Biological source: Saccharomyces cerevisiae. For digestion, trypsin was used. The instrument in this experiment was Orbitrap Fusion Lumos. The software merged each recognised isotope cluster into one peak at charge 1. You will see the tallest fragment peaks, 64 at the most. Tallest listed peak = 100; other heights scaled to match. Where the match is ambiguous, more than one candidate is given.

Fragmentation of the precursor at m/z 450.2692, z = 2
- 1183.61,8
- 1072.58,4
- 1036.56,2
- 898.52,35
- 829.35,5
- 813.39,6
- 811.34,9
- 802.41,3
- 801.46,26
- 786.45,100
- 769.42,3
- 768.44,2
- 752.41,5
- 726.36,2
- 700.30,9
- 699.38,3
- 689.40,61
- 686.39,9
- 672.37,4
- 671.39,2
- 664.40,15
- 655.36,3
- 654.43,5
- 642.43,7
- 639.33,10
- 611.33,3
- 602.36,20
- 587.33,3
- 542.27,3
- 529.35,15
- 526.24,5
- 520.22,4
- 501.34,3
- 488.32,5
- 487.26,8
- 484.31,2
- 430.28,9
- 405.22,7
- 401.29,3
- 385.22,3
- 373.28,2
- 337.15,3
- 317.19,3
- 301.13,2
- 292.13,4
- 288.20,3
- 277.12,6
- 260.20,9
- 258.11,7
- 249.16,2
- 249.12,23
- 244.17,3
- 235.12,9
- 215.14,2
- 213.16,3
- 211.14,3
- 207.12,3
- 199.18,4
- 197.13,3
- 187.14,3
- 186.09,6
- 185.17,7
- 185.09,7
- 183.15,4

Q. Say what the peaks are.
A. 288.20 [y2], 401.29 [y3], 488.32 [y4], 602.36 [y5], 689.40 [y6], 786.45 [y7], 211.14 [b2], 671.39 [y6-H2O], 672.37 [y6-NH3], 768.44 [y7-H2O], 769.42 [y7-NH3], 385.22 [y7-NH3++], 183.15 [a2]

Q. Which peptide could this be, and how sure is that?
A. IPSNSLLR
Est. probability: 99%

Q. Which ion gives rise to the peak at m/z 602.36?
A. m/z 602.36 is identified as y5, representing the last 5 residues (NSLLR), charge 1+.

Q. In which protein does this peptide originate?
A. General negative regulator of transcription subunit 1 (CDC39, P25655), residues 1899 to 1906.

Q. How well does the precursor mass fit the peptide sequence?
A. Taking 450.2691 as the calculated m/z, the error equals +0.3 ppm.

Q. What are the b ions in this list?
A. b2.